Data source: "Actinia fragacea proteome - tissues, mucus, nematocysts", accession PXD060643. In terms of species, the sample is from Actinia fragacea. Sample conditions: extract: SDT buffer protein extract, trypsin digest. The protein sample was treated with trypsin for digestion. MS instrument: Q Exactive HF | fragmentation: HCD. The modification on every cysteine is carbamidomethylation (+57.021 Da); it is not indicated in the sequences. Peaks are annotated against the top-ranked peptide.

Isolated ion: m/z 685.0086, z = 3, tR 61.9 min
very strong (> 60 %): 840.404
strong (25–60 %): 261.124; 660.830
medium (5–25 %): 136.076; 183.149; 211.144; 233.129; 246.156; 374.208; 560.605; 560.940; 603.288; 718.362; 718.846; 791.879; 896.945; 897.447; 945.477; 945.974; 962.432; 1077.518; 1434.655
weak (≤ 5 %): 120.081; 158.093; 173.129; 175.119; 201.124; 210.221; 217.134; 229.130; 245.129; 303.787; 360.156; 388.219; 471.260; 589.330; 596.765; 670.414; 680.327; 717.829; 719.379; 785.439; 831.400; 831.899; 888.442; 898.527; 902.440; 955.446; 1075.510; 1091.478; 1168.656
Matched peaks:
y1 +R 175.119
y2 +A 246.156
y5 +TIE 589.330
y9 1077.518
y11++ +SR 660.830
y13++ +FD 791.879
y14++ +P 840.404
y14+++ 560.605
y15++ +I 896.945
y16++ +P 945.477
b2 +YP 261.124
b3 +I 374.208
b4 +P 471.260
y1-NH3 158.093
y2-NH3 229.130
y14-NH3++ 831.899
y15-NH3++ 888.442
b14-NH3++ 831.400
a2 233.129
PI-CO internal 183.149
PI internal 211.144
PF-CO internal 217.134
PF internal 245.129
PFD internal 360.156
PFDSR internal 603.288
imm F 120.081
imm Y 136.076
y14+++ isotope 560.940
y15++ isotope 897.447
y16++ isotope 945.974
Sequences that fit: {"YPIPFDSRPFDETIEAR": 0.99}
Molecular formula: C94H137N23O29
Calculated mass: 2051.9953 Da
Mass error: +4.2 ppm
Explained intensity: 87%
Bond coverage: 9 of 16
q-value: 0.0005
Measured neutral mass: 2052.004 Da